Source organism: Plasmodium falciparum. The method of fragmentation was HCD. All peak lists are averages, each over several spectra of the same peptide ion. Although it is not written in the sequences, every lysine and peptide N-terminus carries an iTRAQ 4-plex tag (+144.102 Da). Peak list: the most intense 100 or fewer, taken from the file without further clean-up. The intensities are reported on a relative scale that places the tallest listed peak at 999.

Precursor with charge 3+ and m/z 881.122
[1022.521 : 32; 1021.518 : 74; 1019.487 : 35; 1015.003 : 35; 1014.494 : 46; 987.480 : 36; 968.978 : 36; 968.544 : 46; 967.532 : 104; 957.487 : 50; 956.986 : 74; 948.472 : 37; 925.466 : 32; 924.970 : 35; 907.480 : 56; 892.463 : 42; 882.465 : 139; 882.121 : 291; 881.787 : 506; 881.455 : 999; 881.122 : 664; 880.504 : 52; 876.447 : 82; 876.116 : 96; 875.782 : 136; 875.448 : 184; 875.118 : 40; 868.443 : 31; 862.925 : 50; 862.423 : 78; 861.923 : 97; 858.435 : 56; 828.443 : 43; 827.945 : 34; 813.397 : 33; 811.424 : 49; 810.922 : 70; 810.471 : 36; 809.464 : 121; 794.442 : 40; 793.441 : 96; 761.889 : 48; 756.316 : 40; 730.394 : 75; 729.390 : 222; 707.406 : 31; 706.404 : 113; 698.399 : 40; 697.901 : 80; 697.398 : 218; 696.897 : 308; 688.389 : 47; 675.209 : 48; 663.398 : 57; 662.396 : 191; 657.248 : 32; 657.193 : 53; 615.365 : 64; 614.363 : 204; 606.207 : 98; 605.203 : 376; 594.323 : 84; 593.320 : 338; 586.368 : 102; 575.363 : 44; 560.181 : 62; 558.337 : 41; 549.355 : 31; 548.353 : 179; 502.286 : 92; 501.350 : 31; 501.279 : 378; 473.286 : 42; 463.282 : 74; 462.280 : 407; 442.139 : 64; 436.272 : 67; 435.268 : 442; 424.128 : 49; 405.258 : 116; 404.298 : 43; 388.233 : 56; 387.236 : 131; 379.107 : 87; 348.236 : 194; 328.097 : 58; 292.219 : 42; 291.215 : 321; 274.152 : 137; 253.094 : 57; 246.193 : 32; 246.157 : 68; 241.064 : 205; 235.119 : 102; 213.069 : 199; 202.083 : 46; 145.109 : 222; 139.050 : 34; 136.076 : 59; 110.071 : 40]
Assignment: EINLDEEFDKVNNSLMGNK
Estimated confidence: confident, 99%
Formula: C105[13C]9H185N28[15N]3O38S
Calculated mass: 2640.3431 Da
Ions assigned:
  291.215 y1
  405.258 y2
  462.280 y3
  593.320 y4
  706.404 y5
  793.441 y6
  907.480 y7
  1021.518 y8
  696.897 y10++
  827.945 y12++
  892.463 y13++
  956.986 y14++
  1014.494 y15++
  274.152 b1
  387.236 b2
  501.279 b3
  614.363 b4
  729.390 b5
  858.435 b6
  987.480 b7
  810.922 b11++
  924.970 b13++
  388.233 y2-NH3
  688.389 y10-NH3++
  948.472 y14-NH3++
  246.157 a1
  473.286 a3
  586.368 a4
  875.118 precursor-H2O+++
  875.448 precursor-NH3+++
  881.122 precursor+++
  202.083 internal NS
  145.109 cleaved tag
  292.219 y1 isotope
  463.282 y3 isotope
  502.286 b3 isotope
  594.323 y4 isotope
  615.365 b4 isotope
  697.398 y10++ isotope
  697.901 y10++ 2nd isotope
  698.399 y10++ 3rd isotope
  707.406 y5 isotope
  730.394 b5 isotope
  794.442 y6 isotope
  811.424 b11++ isotope
  828.443 y12++ isotope
  875.782 precursor-NH3+++ isotope
  876.116 precursor-NH3+++ 2nd isotope
  876.447 precursor-NH3+++ 3rd isotope
  881.455 precursor+++ isotope
  881.787 precursor+++ 2nd isotope
  882.121 precursor+++ 3rd isotope
  925.466 b13++ isotope
  957.487 y14++ isotope
  1015.003 y15++ isotope
  1022.521 y8 isotope